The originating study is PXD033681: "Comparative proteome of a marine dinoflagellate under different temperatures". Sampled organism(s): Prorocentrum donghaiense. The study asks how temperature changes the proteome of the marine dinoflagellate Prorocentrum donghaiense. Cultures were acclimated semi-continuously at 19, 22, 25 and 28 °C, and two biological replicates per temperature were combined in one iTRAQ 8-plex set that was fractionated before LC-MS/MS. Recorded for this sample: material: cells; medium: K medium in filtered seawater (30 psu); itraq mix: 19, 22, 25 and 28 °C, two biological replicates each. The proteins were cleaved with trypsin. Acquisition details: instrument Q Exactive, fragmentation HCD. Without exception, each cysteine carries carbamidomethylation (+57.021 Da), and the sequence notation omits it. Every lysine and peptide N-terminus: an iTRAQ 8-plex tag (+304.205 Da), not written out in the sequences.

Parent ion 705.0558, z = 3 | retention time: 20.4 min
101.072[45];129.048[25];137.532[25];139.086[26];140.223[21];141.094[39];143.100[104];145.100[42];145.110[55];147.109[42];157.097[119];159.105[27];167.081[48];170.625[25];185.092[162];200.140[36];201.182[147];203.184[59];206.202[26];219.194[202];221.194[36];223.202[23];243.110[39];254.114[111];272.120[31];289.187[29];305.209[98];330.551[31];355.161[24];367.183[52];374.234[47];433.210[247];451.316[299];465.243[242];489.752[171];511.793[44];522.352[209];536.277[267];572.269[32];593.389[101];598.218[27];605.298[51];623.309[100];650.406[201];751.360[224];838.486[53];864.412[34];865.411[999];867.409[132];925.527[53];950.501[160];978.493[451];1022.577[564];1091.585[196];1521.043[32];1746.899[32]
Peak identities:
| m/z | ion |
|---|---|
| 451.316 | y1 |
| 522.352 | y2 |
| 593.389 | y3 |
| 650.406 | y4 |
| 838.486 | y6 |
| 925.527 | y7 |
| 1022.577 | y8 |
| 511.793 | y8^2+ |
| 465.243 | b1 |
| 536.277 | b2 |
| 623.309 | b3 |
| 751.360 | b4 |
| 865.411 | b5 |
| 978.493 | b6 |
| 1091.585 | b7 |
| 605.298 | b3-18 |
| 950.501 | a6 |
| 157.097 | internal PS-28 |
| 167.081 | internal PS-18 |
| 185.092 | internal PS |
| 254.114 | internal PSS-18 |
| 272.120 | internal PSS |
| 101.072 | imm. Q |
| 305.209 | whole tag |
ID: CASQNIIPSSTGAAK
Certainty: 99%
Could also be: none
Precursor error: -0.1 ppm
Intensity explained: 72%
Bonds covered: 13 of 14
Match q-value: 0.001
Order taken from the database: S10-T11